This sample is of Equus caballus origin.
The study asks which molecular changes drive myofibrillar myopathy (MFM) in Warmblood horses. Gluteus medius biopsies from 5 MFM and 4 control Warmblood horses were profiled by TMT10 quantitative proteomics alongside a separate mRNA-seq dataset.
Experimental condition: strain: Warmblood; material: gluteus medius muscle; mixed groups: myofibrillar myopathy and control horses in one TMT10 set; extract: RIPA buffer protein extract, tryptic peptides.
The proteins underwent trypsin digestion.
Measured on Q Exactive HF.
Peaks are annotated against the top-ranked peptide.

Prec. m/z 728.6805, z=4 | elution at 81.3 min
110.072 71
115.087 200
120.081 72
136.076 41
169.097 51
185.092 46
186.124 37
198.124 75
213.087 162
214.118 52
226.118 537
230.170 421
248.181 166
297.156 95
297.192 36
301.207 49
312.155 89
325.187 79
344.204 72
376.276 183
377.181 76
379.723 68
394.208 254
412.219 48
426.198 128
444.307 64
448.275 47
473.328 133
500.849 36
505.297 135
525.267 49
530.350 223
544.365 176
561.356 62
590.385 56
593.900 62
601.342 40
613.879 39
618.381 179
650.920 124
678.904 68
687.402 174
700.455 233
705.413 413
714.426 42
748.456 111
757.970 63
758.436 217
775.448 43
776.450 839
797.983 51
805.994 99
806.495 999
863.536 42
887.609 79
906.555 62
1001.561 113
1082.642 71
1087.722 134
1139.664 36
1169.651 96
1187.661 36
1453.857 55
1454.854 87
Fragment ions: 376.276 [y1 +K(+229.16)]; 473.328 [y2 +P]; 530.350 [y3 +G]; 887.609 [y4 +K(+229.16)]; 444.307 [y4++]; 500.849 [y5++ +L]; 1087.722 [y6 +S]; 544.365 [y6++]; 593.900 [y7++ +V]; 650.920 [y8++ +N]; 700.455 [y9++ +V]; 757.970 [y10++ +D]; 806.495 [y11++ +P]; 906.555 [y13++ +SI]; 301.207 [b1 +(+229.16)-A]; 448.275 [b2 +F]; 505.297 [b3 +G]; 618.381 [b4 +I]; 705.413 [b5 +S]; 776.450 [b6 +A]; 1001.561 [b8 +PQ]; 1187.661 [b10 +VS]; 797.983 [y11-NH3++]; 687.402 [b5-H2O]; 758.436 [b6-H2O]; 1169.651 [b10-H2O]; 590.385 [a4]; 748.456 [a6]; 169.097 [internal AP]; 185.092 [internal PD-CO]; 186.124 [internal VN-CO]; 198.124 [internal PQ-CO]; 213.087 [internal PD]; 214.118 [internal VN]; 226.118 [internal PQ]; 297.156 [internal APQ]; 312.155 [internal PDV]; 325.187 [internal PQV]; 412.219 [internal PQVS]; 426.198 [internal PDVN]; 525.267 [internal PDVNV]; 120.081 [immonium F]; 230.170 [cleaved tag]
ID: (+229.16)-AFGISAPQVSIPDVNVSLK(+229.16)GPK(+229.16) (0.99)
Modified residues: a TMT 6/10/11-plex tag on the N-terminus, a TMT 6/10/11-plex tag on K19 and a TMT 6/10/11-plex tag on K22
Chemical formula: C125[13C]12H226N29[15N]3O36
Error: -7.6 ppm
Bonds covered: 20 of 21
Protein: AHNAK nucleoprotein (AHNAK, A0A3Q2HJF2)
Residues: 5175-5196
Taxon: Equus caballus
Neutral mass: 2910.693 Da